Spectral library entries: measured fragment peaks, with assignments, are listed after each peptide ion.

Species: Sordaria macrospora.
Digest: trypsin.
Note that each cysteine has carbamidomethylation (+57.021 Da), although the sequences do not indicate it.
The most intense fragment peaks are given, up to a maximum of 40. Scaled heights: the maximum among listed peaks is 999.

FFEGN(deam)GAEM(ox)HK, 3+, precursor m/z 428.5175
(110.072,24) "H immonium"
(120.081,999) "F immonium"
(129.103,201) "y1-H2O"
(130.086,31) "y1-NH3"
(147.113,44) "y1"
(169.061,30)
(173.128,49)
(175.119,35)
(203.103,36)
(208.953,24)
(228.172,24)
(249.123,136) "int FE-CO"
(265.158,40)
(267.149,197) "a2"
(277.118,62) "int FE"
(284.089,29)
(284.173,49) "y2"
(295.144,28) "b2"
(341.109,61)
(344.658,53) "y6++"
(378.758,24)
(430.681,36) "y8++"
(431.209,39) "y3"
(454.199,71)
(478.244,24)
(486.197,63) "y9-H2O++"
(495.203,25) "y9++"
(496.252,37) "y4-CH4SO"
(529.311,84)
(542.238,30) "y4-H2O"
(557.377,37)
(560.251,66) "y4"
(624.309,52) "y6-CH4SO"
(628.415,215)
(631.288,25) "y5"
(642.384,38)
(688.307,62) "y6"
(796.358,81) "y8-CH4SO"
(803.339,28) "y7"
(860.356,119) "y8"
Conf.: 0.99

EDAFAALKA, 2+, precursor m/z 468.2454
(70.066,56)
(72.082,45)
(84.045,63) "E-H2O immonium"
(84.081,97) "K-NH3 immonium"
(86.097,182) "L/I immonium"
(90.055,36) "y1"
(102.055,92) "a1"
(120.081,999) "F immonium"
(129.102,764)
(147.114,25)
(181.061,67)
(191.118,159) "int AF-CO"
(199.071,104)
(201.123,56) "y2-NH3"
(217.082,69) "a2"
(218.150,471) "y2"
(219.113,97) "int AF"
(227.066,148) "b2-H2O"
(242.186,205) "int LK"
(245.077,144) "b2"
(252.098,36)
(256.167,59) "int AAL"
(270.108,44)
(290.150,143) "int AFA"
(298.103,77) "b3-H2O"
(310.692,40) "y6++"
(316.114,54) "b3"
(331.234,160) "y3"
(361.188,63) "int AFAA"
(375.238,42)
(384.261,46) "y4-H2O"
(399.167,83)
(402.271,235) "y4"
(403.235,43) "int FAAL"
(417.176,127)
(445.171,146) "b4-H2O"
(473.309,471) "y5"
(516.209,106) "b5-H2O"
(620.378,162) "y6"
(691.415,74) "y7"
Conf.: 0.99

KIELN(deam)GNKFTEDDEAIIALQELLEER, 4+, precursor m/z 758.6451
(242.149,50) "int LQ"
(258.108,49) "int QE"
(291.046,164)
(304.160,170) "y2"
(376.136,63)
(404.131,75)
(433.204,224) "y3"
(491.164,59)
(543.349,191)
(546.288,258) "y4"
(599.339,64) "b5"
(642.415,43)
(659.373,291) "y5"
(735.229,38)
(770.409,69) "b7"
(788.412,461) "y6"
(844.398,69) "b15-H2O++"
(844.891,78) "b15-NH3++"
(898.472,141) "y7-H2O"
(899.446,166) "y7-NH3"
(901.435,56) "b16-NH3++"
(916.472,514) "y7"
(972.549,63)
(973.567,44)
(1029.556,264) "y8"
(1100.594,294) "y9"
(1213.672,71) "y10"
(1390.679,41) "b12"
(1425.781,220)
(1505.715,131) "b13"
(1634.747,180) "b14"
(1677.796,62) "a15"
(1705.785,999) "b15"
(1776.810,40)
(1790.872,108) "a16"
(1800.859,78) "b16-H2O"
(1818.869,903) "b16"
(1889.894,71)
(1931.956,223) "b17"
(2002.994,316) "b18"
Conf.: 0.90

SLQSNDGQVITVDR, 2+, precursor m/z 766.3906
(129.102,31)
(173.129,586) "a2"
(175.119,242) "y1"
(188.104,35) "int QS-CO"
(197.755,41)
(198.088,45) "int QS-H2O"
(199.072,37)
(201.123,271) "b2"
(216.098,73) "int QS"
(218.150,28)
(242.150,36) "int LQ"
(273.120,34) "y2-NH3"
(290.145,226) "y2"
(329.182,106) "b3"
(389.216,145) "y3"
(416.213,38) "b4"
(427.159,57)
(428.142,54)
(485.164,46)
(490.262,719) "y4"
(502.192,27)
(595.212,55)
(601.259,27)
(603.346,510) "y5"
(613.218,50)
(657.328,194) "y12-H2O++"
(702.417,392) "y6"
(712.293,67)
(830.480,111) "y7"
(870.461,26) "y8-NH3"
(887.497,616) "y8"
(1002.524,368) "y9"
(1116.562,440) "y10"
(1185.571,81) "y11-H2O"
(1186.583,92) "y11-NH3"
(1203.595,999) "y11"
(1204.581,27)
(1295.628,73)
(1314.632,140) "y12-NH3"
(1331.656,124) "y12"
Conf.: 0.99